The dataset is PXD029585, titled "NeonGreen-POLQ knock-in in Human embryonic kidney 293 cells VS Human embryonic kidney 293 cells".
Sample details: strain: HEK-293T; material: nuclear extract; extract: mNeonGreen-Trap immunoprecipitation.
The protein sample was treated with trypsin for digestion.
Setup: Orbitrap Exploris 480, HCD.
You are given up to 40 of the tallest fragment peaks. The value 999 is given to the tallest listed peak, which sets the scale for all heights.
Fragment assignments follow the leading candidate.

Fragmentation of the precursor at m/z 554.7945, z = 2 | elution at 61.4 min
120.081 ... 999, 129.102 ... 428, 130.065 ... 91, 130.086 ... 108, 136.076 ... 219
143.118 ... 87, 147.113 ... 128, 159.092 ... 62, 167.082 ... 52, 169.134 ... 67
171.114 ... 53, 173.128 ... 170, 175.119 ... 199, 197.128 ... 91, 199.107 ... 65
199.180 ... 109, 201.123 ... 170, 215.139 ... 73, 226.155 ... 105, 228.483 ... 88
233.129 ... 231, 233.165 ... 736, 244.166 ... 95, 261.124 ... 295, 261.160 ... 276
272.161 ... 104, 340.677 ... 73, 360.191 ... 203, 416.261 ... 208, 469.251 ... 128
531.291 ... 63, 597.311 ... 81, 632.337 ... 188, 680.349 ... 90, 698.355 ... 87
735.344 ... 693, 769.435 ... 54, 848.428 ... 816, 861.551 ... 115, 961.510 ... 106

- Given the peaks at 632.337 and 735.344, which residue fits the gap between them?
  The match is cysteine (C): gap 103.007, residue mass 103.009.

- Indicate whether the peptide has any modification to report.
  None.

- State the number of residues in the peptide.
  Residues: 10.

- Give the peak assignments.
  y1 (175.119); y4 (416.261); y5 (531.291); y6 (632.337); y7 (735.344); y8 (848.428); y9 (961.510); b2 (261.160); a2 (233.165); int. VA-CO (143.118); int. VA (171.114); imm(F) (120.081)

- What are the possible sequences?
  FLICTDVAAR
How sure: very high
Close rivals: none

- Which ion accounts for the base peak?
  The signal at m/z 120.081 corresponds to imm(F), namely the immonium ion of phenylalanine.